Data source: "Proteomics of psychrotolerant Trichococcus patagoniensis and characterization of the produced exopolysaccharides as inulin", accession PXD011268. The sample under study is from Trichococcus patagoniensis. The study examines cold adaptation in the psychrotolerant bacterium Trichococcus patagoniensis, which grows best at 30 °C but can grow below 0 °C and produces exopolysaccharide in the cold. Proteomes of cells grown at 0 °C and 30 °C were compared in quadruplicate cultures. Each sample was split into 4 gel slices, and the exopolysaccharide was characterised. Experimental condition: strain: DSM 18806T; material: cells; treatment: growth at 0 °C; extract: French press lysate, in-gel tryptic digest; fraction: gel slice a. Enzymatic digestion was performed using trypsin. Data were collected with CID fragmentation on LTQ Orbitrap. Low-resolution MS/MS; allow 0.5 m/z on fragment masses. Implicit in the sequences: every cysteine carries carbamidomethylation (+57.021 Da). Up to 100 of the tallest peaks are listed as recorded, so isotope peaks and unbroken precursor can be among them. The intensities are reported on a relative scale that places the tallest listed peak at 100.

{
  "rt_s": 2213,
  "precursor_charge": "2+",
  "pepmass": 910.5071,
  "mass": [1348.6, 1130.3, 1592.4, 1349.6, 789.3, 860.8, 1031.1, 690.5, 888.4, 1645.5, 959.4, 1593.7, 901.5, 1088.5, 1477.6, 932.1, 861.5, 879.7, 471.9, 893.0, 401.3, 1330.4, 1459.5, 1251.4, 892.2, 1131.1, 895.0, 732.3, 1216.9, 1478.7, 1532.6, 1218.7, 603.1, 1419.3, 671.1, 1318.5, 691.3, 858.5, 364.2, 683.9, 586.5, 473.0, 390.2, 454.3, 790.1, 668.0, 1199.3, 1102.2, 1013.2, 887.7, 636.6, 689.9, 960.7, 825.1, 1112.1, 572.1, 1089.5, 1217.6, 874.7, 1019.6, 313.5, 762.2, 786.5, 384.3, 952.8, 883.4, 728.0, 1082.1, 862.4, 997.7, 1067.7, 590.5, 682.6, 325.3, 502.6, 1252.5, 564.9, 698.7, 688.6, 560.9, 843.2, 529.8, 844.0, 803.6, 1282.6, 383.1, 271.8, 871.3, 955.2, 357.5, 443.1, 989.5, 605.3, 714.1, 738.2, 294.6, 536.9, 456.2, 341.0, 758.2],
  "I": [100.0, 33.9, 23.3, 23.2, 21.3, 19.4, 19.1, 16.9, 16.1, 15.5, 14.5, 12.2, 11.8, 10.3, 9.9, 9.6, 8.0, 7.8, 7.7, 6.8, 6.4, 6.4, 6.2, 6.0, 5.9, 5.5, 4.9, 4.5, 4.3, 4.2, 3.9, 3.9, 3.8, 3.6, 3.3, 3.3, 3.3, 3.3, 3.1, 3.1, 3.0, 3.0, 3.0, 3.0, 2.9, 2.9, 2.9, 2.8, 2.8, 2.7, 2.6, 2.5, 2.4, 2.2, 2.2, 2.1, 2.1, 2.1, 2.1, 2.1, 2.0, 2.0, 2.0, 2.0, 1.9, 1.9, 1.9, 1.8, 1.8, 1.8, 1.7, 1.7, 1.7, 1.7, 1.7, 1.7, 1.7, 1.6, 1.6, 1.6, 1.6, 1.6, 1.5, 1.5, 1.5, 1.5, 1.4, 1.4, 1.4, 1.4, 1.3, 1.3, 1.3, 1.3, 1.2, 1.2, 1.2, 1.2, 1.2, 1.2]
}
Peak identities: 401.3 = y3 +LLR | 603.1 = y5 +TT | 690.5 = y6 +S | 789.3 = y7 +V | 888.4 = y8 +V | 959.4 = y9 +A | 1088.5 = y10 +E | 1251.4 = y11 +Y | 1348.6 = y12 +P | 1477.6 = y13 +E | 1592.4 = y14 +D | 860.8 = y15^2+ +K | 471.9 = b4 | 732.3 = b6 +PY | 932.1 = b8 +EA | 1031.1 = b9 +V | 1130.3 = b10 +V | 1217.6 = b11 +S | 1318.5 = b12 +T | 1532.6 = b14 +TL | 1645.5 = b15 +L | 1459.5 = y13-18 | 901.5 = prec-18^2+ | 473.0 = b4 iso1 | 691.3 = y6 iso1 | 790.1 = y7 iso1 | 1089.5 = y10 iso1 | 1252.5 = y11 iso1 | 1349.6 = y12 iso1 | 1478.7 = y13 iso1
Plausible peptides:
#1 VKDEPYEAVVSTTLLR - 0.90
PTMs: none; Elemental formula: C81H134N20O27; Monoisotopic mass: 1818.9727 Da; Precursor error: +14.8 ppm; Explained intensity: 69%; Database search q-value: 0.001; Taxon: Trichococcus patagoniensis; Observed mass: 1819.000 Da; Residues whose order the peaks leave open: none